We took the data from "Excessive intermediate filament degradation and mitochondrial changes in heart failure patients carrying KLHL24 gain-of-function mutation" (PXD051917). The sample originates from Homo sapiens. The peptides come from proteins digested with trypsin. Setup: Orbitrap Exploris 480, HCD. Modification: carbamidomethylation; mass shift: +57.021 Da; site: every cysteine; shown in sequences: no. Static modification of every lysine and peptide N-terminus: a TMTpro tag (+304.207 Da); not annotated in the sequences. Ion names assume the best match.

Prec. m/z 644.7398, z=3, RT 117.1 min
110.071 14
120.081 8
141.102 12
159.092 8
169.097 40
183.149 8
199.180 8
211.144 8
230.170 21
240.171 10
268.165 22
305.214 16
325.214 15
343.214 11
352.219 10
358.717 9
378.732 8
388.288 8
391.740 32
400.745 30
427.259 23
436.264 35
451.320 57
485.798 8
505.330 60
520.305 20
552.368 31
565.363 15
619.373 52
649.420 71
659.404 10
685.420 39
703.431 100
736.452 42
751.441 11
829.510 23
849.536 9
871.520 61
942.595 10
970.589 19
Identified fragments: 703.431 b4; 649.420 y3; 871.520 b6; 505.330 b2; 451.320 y1; 736.452 y4; 169.097 int(PA); 685.420 b4-H2O; 552.368 y2; 268.165 int(PAV); 970.589 b7; 305.214 intact tag; 325.214 y3^2+; 141.102 int(PA-CO); 849.536 y5; 183.149 int(LP-CO); 211.144 int(LP)
Proposed sequence: SLPTPAVLLSPTK
Probability correct: 99%
Chemical formula: C77[13C]14H156N16[15N]4O24
Cleavages seen: 9 of 12
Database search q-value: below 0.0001
Likely also present: SQVPIILQWNK, charge 3, m/z 645.39; its peaks: 520.305 b2; 565.363 y2; 619.373 b3; 751.441 y3; 829.510 b5; 942.595 b6